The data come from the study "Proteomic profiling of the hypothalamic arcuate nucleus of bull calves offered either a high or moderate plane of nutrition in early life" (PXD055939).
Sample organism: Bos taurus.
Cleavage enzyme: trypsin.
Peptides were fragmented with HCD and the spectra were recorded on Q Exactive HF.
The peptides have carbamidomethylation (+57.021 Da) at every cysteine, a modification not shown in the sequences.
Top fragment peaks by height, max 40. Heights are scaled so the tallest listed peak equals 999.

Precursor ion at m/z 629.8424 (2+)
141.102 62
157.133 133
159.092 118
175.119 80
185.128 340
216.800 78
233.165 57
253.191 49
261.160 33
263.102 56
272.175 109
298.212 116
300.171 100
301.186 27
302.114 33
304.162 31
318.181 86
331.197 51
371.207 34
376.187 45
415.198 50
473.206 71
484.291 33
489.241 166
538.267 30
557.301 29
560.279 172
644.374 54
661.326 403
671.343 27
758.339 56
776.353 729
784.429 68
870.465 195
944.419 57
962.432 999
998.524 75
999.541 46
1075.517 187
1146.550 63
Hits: {"DFLVLAQTHSK": "favoured, 80%", "LFGAPEPSTIAR": "outside chance, 10%"}
Fragment ions, assuming the first:
m/z 263.102: b2
m/z 371.207: y3
m/z 376.187: b3
m/z 671.343: y6
m/z 784.429: y7
m/z 870.465: b8-H2O
Likely co-fragmented peptide: LAIWDTAGQER/2 at m/z 630.32, with y1 175.119, b2 185.128, b3 298.212, y2 304.162, b4 484.291, y4 489.241, y5 560.279, y6 661.326, y7 776.353, y8 962.432, y9 1075.517, y10 1146.550